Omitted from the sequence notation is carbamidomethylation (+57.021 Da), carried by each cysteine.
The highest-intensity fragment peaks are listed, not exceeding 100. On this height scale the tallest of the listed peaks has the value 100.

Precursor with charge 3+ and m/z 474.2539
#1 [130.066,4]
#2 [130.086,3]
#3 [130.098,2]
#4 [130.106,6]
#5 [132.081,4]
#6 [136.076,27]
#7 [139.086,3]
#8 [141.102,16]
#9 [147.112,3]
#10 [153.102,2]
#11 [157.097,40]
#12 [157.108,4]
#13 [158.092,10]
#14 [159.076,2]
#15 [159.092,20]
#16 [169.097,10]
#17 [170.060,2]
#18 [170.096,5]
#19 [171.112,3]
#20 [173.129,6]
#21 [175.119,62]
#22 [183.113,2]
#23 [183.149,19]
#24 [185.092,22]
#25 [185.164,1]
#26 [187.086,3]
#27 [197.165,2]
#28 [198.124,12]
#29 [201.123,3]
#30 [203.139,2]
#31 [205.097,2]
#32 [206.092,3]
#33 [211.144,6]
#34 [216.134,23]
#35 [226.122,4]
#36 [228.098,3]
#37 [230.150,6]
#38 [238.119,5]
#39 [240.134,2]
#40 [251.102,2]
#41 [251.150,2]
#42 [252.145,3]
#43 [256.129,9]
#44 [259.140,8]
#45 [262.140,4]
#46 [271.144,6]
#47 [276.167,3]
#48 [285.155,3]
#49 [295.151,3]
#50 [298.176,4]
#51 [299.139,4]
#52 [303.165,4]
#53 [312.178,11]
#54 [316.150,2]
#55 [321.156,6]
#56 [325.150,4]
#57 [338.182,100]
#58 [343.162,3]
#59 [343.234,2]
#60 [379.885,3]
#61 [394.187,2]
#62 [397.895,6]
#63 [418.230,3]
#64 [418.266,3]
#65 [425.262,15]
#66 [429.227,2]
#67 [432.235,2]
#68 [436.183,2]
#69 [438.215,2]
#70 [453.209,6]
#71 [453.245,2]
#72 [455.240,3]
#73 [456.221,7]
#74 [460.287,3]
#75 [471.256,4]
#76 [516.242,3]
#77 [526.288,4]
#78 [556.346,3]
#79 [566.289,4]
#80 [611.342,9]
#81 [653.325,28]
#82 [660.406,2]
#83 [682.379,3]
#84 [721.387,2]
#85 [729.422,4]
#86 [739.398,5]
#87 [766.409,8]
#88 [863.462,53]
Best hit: SPASSKPISIDYR [confident]
Molecular formula: C62H101N17O21; Theoretical neutral mass: 1419.7358 Da; Mass error: +2.9 ppm; Bonds covered: 10 of 12; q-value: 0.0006; Source protein: Fibronectin (FN1, Q28377); Position in protein: 1618-1630; Species: Equus caballus; Observed mass: 1419.740 Da; Termini: one end was not made by the enzyme
Matched peaks: Imm-Y at 136.08, int. PA-CO at 141.10, a(2) at 157.10, y(1)-H2O at 157.11, y(1)-NH3 at 158.09, int. AS at 159.08, int. PA at 169.10, int. IS-CO at 173.13, y(1) at 175.12, int. IS-H2O at 183.11, int. PI-CO at 183.15, b(2) at 185.09, int. SK-H2O at 198.12, int. IS at 201.12, int. PI at 211.14, int. SK at 216.13, b(3)-H2O at 238.12, b(3) at 256.13, int. SSK-H2O at 285.16, int. PIS at 298.18, int. SSK at 303.17, int. SID at 316.15, y(2)-NH3 at 321.16, b(4)-H2O at 325.15, y(2) at 338.18, b(4) at 343.16, y(7)++ at 432.24, y(3)-NH3 at 436.18, y(3) at 453.21, int. PASSK at 471.26, int. PISID at 526.29, y(4) at 566.29, y(5) at 653.33, y(6) at 766.41, y(7) at 863.46

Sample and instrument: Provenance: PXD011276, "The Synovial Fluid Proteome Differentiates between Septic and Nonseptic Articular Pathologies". Organism: Equus caballus. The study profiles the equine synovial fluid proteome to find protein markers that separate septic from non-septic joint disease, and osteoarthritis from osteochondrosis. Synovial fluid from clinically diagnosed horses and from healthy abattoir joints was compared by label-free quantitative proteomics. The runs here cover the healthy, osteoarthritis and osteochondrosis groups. Digested with trypsin. MS instrument: Q Exactive.